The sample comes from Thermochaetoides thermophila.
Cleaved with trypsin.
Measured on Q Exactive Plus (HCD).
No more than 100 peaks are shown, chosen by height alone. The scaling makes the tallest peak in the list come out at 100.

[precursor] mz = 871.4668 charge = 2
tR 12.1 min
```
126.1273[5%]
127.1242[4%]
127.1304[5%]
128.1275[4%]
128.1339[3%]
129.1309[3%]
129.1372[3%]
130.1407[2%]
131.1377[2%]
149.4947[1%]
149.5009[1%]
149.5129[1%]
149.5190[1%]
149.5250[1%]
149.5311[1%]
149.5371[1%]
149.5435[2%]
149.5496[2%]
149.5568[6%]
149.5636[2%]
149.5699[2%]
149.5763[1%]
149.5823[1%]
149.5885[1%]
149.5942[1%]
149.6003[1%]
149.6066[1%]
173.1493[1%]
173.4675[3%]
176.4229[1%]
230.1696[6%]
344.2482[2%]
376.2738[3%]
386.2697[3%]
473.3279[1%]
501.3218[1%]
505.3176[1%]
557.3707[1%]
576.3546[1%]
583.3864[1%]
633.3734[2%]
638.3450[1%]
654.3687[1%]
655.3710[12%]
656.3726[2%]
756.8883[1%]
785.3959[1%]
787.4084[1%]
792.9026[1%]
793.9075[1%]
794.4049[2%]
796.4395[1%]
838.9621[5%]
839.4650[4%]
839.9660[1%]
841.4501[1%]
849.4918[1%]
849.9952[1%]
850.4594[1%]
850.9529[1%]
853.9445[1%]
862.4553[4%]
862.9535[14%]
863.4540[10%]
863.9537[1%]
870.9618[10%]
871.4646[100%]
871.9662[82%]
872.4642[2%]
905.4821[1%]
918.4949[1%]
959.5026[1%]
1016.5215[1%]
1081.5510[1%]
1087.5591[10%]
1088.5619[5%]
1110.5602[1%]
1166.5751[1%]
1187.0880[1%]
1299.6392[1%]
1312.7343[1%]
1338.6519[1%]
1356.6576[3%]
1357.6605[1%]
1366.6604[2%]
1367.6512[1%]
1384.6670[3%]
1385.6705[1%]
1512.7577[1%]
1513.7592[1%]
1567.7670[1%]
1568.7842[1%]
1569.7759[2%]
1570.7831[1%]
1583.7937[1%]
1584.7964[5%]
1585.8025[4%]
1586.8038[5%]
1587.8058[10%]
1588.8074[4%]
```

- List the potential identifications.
  1) [TMT6plex]-RGPDAGYYGAEK[TMT6plex] (99%)

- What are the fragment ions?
  871.4646 precursor(2+), 871.9662 precursor(2+) M+1, 862.9535 precursor-NH3(2+), 655.3710 b(4), 863.4540 precursor-NH3(2+) M+1, 1087.5591 y(8), 230.1696 tag ion, 127.1304 reporter, 1088.5619 y(8) M+1, 126.1273 reporter, 127.1242 reporter, 862.4553 precursor-H2O(2+), 128.1275 reporter, 128.1339 reporter, 376.2738 y(1), 129.1309 reporter, 1356.6576 y(11), 386.2697 b(1), 129.1372 reporter, 656.3726 b(4) M+1, 130.1407 reporter, 872.4642 precursor(2+) M+2, 1366.6604 b(11), 131.1377 reporter, 633.3734 y(4), 1016.5215 y(7), 1357.6605 y(11) M+1, 638.3450 b(4)-NH3, 1299.6392 y(10), 796.4395 y(5), 1338.6519 y(11)-H2O, 576.3546 y(3), 505.3176 y(2), 863.9537 precursor-NH3(2+) M+2, 1166.5751 b(9), 959.5026 y(6)

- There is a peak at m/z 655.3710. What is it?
  m/z 655.3710 corresponds to b(4), i.e. the first 4 residues (RGPD), charge 1+.

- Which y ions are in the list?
  y1, y2, y3, y4, y5, y6, y7, y8, y10 and y11.

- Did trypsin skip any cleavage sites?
  1, after R1.